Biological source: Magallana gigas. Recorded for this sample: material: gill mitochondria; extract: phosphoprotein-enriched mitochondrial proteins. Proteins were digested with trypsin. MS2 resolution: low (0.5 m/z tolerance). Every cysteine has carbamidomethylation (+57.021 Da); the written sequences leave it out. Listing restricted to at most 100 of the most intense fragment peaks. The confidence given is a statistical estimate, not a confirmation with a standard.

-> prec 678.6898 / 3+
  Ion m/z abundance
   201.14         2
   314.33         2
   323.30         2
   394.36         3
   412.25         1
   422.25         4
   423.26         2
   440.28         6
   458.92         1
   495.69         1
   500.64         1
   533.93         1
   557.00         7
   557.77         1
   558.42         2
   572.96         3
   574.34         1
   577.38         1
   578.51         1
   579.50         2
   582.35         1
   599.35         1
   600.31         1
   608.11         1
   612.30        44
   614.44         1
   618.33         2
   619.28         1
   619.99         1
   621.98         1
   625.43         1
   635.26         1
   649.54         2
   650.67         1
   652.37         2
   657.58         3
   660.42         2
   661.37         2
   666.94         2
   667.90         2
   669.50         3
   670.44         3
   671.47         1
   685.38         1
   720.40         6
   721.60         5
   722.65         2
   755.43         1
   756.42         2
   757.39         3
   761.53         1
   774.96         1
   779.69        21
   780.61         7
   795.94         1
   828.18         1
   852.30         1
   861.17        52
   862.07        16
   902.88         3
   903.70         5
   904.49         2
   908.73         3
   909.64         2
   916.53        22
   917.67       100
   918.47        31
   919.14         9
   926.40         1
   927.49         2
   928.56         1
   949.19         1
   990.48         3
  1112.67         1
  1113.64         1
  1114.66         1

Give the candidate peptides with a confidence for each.
SILYDENSIHKIEMITK
Match probability: 0.99

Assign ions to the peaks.
314.33 b3
557.00 y9++
612.30 y15+++
657.58 y11++
779.69 y13++
861.17 y14++
917.67 y15++

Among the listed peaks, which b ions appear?
b3.

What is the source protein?
Proteasome subunit alpha type (CGI_10013497, K1QMD8), residues 53 to 69; the same sequence is also encoded elsewhere (other genes: 2).

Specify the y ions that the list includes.
y9, y11, y13, y14 and y15.

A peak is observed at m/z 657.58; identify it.
m/z: 657.58 | Ion: y11++ | Description: the last 11 residues (NSIHKIEMITK), charge 2+